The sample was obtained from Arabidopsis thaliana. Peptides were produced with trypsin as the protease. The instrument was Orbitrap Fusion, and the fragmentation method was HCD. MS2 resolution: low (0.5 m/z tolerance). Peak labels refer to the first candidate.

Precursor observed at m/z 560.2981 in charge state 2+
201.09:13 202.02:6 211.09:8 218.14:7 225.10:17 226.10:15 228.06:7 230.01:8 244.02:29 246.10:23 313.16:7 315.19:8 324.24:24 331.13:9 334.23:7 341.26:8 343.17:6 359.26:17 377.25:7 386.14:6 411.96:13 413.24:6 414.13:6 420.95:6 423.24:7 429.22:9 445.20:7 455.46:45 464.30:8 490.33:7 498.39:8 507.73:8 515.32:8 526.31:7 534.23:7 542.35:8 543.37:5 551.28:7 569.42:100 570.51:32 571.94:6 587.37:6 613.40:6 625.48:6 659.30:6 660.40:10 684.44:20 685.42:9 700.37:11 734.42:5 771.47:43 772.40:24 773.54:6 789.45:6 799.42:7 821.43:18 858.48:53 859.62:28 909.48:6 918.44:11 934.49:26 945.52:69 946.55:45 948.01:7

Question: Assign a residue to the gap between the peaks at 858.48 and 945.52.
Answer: Delta = 87.04; match: serine (S) (residue mass 87.03).

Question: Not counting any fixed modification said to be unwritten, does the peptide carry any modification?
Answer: No.

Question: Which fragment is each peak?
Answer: 246.10: y2 | 359.26: y3 | 569.42: y5 | 684.44: y6 | 771.47: y7 | 858.48: y8 | 945.52: y9 | 341.26: y3-H2O | 244.02: b3-H2O | 331.13: b4-H2O | 570.51: y5 iso1 | 685.42: y6 iso1 | 772.40: y7 iso1 | 859.62: y8 iso1 | 946.55: y9 iso1

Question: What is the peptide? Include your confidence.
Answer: SSSSSDPLLVK
How sure: secure
Other candidates: none close

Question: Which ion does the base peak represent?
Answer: m/z 569.42, ion y5, the last 5 residues (PLLVK), charge 1+.

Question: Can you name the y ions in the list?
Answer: y2, y3, y5, y6, y7, y8 and y9.

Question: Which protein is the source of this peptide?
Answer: Uroporphyrinogen decarboxylase 1, chloroplastic (HEME1, Q93ZB6), residues 54 to 64 (not unique: other genes encoding it, 3).

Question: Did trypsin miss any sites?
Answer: None were missed.